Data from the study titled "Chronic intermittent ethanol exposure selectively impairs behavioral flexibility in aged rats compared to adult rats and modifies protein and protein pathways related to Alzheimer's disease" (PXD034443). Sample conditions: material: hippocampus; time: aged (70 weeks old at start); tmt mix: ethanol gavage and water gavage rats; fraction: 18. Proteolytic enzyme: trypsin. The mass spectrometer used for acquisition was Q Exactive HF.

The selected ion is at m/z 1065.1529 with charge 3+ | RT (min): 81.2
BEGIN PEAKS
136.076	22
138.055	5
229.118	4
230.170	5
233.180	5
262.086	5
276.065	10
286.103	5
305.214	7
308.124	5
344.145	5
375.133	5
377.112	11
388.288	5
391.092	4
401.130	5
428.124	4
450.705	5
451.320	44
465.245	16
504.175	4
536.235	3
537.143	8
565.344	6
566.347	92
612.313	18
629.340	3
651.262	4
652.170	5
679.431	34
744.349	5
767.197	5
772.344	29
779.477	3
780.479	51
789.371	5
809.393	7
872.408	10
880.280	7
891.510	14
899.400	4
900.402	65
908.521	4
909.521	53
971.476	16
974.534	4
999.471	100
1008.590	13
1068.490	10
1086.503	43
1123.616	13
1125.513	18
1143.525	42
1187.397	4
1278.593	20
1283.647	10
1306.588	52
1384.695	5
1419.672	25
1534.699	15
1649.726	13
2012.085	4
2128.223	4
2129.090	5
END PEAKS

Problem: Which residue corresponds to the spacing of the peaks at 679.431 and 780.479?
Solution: Here the gap is 101.048, a match for threonine (T) with its residue mass of 101.048.

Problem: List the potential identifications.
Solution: [+304.2071]-C[+57.0215]FC[+57.0215]QVSGYLDDC[+57.0215]TC[+57.0215]DVETIDK[+304.2071]
Certainty: secure
Other contenders: none

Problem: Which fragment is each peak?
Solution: [(451.320, "y1"), (566.347, "y2"), (679.431, "y3"), (780.479, "y4"), (909.521, "y5"), (1008.590, "y6"), (1123.616, "y7"), (1283.647, "y8"), (1384.695, "y9"), (465.245, "b1"), (612.313, "b2"), (772.344, "b3"), (900.402, "b4"), (999.471, "b5"), (1086.503, "b6"), (1143.525, "b7"), (1306.588, "b8"), (1419.672, "b9"), (1534.699, "b10"), (1649.726, "b11"), (891.510, "y5-H2O"), (1068.490, "b6-H2O"), (1125.513, "b7-H2O"), (744.349, "a3"), (872.408, "a4"), (971.476, "a5"), (1278.593, "a8"), (229.118, "internal LD"), (262.086, "internal C[+57.0215]T"), (276.065, "internal DC[+57.0215]"), (308.124, "internal SGY"), (344.145, "internal LDD"), (375.133, "internal C[+57.0215]DV"), (377.112, "internal DC[+57.0215]T"), (391.092, "internal DDC[+57.0215]"), (504.175, "internal LDDC[+57.0215]"), (537.143, "internal DC[+57.0215]TC[+57.0215]"), (136.076, "immonium Y"), (305.214, "tag ion")]